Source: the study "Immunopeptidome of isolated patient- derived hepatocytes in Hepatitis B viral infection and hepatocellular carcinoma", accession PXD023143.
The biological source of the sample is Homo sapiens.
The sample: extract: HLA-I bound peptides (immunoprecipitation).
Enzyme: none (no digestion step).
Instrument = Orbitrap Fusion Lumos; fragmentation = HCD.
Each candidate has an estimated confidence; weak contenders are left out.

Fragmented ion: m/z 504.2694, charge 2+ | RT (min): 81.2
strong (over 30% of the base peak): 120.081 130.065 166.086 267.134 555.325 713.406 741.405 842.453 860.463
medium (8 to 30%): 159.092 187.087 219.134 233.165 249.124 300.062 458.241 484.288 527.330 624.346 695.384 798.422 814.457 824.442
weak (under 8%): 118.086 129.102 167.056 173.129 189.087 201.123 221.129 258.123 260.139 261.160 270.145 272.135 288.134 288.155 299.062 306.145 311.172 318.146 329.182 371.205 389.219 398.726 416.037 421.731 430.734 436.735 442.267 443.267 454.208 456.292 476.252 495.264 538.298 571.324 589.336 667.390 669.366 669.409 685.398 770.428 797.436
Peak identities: 120.08 immonium F; 159.09 immonium W; 166.09 y1; 249.12 y2-H2O; 258.12 int(AW); 260.14 int(WT-CO); 267.13 y2; 272.14 b2; 288.13 int(WT); 371.21 b3; 421.73 b7²⁺; 456.29 a4; 484.29 b4; 495.26 precursor-H2O²⁺; 527.33 a5; 538.30 b5-NH3; 555.33 b5; 713.41 a6; 741.41 b6; 814.46 a7; 824.44 b7-H2O; 842.45 b7
Call: RDVLAWTF (99%)
Modified residues: none | Elemental formula: C48H70N12O12 | Theoretical neutral mass: 1006.5236 Da | Precursor error: +0.6 ppm | Backbone bonds with an ion: 6 of 7 | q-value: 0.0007 | Protein match: Signal-induced proliferation-associated protein 1 (SIPA1, Q96FS4) | Position in protein: 635-642 | Observed mass: 1006.524 Da | Order taken from the database: R1-D2